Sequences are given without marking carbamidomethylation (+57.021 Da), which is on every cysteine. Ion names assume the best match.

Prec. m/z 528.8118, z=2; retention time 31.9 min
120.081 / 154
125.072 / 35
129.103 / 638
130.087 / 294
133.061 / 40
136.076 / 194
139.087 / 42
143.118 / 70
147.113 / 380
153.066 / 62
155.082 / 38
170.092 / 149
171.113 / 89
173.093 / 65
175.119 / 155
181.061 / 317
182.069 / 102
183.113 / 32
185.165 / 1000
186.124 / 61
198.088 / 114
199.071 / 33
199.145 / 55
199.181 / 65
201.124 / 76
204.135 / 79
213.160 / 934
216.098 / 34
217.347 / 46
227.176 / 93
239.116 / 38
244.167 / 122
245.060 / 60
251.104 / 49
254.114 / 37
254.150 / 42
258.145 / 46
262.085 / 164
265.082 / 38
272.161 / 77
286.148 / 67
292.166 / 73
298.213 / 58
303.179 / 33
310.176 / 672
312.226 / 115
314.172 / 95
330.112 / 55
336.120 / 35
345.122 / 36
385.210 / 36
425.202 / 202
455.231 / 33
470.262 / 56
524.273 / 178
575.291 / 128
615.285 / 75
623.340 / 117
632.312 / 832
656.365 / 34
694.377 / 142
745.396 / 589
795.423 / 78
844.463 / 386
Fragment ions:
143.118 int(IG-CO)
171.113 int(IG)
175.119 y1
185.165 a2
198.088 int(SQ-H2O)
213.160 b2
216.098 int(SQ)
286.148 y3-NH3
303.179 y3
312.226 b3
575.291 y6
615.285 y7-NH3
632.312 y7
745.396 y8
844.463 y9
Best candidate: VLVIGGSQGAR (0.99)
Formula: C45H81N15O14
Calculated mass: 1055.6087 Da
Precursor mass error: +0.3 ppm
Intensity explained: 45%
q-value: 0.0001
Protein match: UDP-N-acetylglucosamine--N-acetylmuramyl-(pentapeptide) pyrophosphoryl-undecaprenol N-acetylglucosamine transferase (murG, B4F111)
Location: 185-195
Protein's organism: Proteus mirabilis
Precursor neutral mass: 1055.609 Da
Order not shown by the fragments: V1-L2, G6-Q8, G9-A10
Probable second peptide in the scan: NM(ox)TAVVDYK [z=2] - y1 147.113, b2 262.085, y2 310.176, y3 425.202, y4 524.273, y5 623.340, y6 694.377, y7 795.423

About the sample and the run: Species in the dataset: Candida albicans and Proteus mirabilis HI4320. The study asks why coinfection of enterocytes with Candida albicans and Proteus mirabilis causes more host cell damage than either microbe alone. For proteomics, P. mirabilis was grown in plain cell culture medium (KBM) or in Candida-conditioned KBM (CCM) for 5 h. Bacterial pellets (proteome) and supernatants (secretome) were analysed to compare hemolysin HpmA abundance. Sample conditions: strain: HI4320; medium: KBM cell culture medium; treatment: none (unconditioned medium); time: 5 h. Digest: trypsin. Mass spectrometer used: Q Exactive HF.